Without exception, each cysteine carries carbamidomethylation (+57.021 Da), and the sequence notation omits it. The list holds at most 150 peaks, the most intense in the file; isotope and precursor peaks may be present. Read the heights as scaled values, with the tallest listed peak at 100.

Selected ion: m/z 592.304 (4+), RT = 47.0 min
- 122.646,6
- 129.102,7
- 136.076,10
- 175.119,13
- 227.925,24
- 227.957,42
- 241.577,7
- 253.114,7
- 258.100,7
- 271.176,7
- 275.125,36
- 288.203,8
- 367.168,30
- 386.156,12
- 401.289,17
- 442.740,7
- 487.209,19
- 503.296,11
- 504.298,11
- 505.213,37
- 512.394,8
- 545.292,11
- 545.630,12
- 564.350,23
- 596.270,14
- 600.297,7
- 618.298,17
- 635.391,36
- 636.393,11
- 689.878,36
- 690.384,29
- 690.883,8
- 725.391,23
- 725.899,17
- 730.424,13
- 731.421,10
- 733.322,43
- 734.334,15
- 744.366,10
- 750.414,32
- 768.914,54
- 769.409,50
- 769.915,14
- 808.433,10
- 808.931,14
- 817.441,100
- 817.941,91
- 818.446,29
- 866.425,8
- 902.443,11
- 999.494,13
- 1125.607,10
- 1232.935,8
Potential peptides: {"HHETLDPSAPRDFIDAYLLR": "very high, 99%"}
Modified residues: none
Monoisotopic mass: 2365.1815 Da
Backbone bonds with an ion: 14 of 19
Protein match: unspecific monooxygenase (LOC101713256, G5C9W0)
Protein's organism: Heterocephalus glaber
Measured neutral mass: 2365.187 Da
Peak labels: [(136.076, "imm(Y)"), (175.119, "y1"), (253.114, "b4 2+"), (271.176, "y2-NH3"), (275.125, "b2"), (288.203, "y2"), (367.168, "b6 2+"), (386.156, "b3-H2O"), (401.289, "y3"), (487.209, "b4-H2O"), (505.213, "b4"), (545.292, "y14 3+"), (545.630, "y14 3+ M+1"), (564.350, "y4"), (600.297, "b5-H2O"), (618.298, "b5"), (635.391, "y5"), (636.393, "y5 M+1"), (689.878, "y11 2+"), (690.384, "y11 2+ M+1"), (690.883, "y11 2+ M+2"), (725.391, "y12 2+"), (725.899, "y12 2+ M+1"), (733.322, "b6"), (744.366, "int(PRDFID)"), (750.414, "y6"), (768.914, "y13 2+"), (769.409, "y13 2+ M+1"), (769.915, "y13 2+ M+2"), (808.433, "y14-H2O 2+"), (808.931, "y14-NH3 2+"), (817.441, "y14 2+"), (817.941, "y14 2+ M+1"), (818.446, "y14 2+ M+2"), (866.425, "y15-NH3 2+"), (1125.607, "y9")]

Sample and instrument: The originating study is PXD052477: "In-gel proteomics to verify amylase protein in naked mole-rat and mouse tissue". Organisms in this study: Mus musculus and Heterocephalus glaber. Conditions of this sample: extract: in-gel tryptic digest. Protease used: trypsin. These are HCD spectra acquired on Orbitrap Exploris 480.